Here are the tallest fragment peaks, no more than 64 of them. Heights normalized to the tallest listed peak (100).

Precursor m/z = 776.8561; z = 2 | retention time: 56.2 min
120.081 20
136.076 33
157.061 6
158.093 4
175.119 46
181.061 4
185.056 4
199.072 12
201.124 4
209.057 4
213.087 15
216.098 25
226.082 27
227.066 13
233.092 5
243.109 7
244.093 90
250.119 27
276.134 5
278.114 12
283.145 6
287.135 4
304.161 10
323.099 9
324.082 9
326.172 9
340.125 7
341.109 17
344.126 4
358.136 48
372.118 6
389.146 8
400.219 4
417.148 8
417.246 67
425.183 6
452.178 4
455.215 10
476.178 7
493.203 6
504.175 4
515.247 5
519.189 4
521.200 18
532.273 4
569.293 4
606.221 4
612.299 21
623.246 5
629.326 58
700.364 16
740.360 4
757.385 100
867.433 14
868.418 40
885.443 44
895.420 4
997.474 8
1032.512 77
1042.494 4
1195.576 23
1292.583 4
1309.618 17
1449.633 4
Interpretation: NENYFQGAPDIER
Confidence: 0.99
Precursor mass error: +1.5 ppm | Share of listed intensity explained: 87% | Bond coverage: 11 of 12 | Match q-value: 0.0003 | Order not shown by the fragments: N1-E2
Annotated peaks:
120.081  Imm-F
136.076  Imm-Y
158.093  y1-17
175.119  y1
213.087  int PD
216.098  a2
226.082  b2-18
227.066  b2-17
244.093  b2
250.119  int NY-28
276.134  int FQ
278.114  int NY
287.135  y2-17
304.161  y2
326.172  int PDI
340.125  b3-18
341.109  b3-17
358.136  b3
400.219  y3-17
417.246  y3
425.183  int NYF
455.215  int PDIE
493.203  a4
504.175  b4-17
515.247  y4-17
521.200  b4
532.273  y4
612.299  y5-17
629.326  y5
700.364  y6
740.360  y7-17
757.385  y7
867.433  y8-18
868.418  y8-17
885.443  y8
1032.512  y9
1195.576  y10
1292.583  y11-17
1309.618  y11

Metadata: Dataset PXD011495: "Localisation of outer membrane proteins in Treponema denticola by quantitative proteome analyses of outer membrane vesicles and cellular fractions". Species of origin: Treponema denticola ATCC 35405. Sample details: strain: ATCC 35405. Protease used: trypsin. Instrument used: Q Exactive. Fragmentation used: HCD.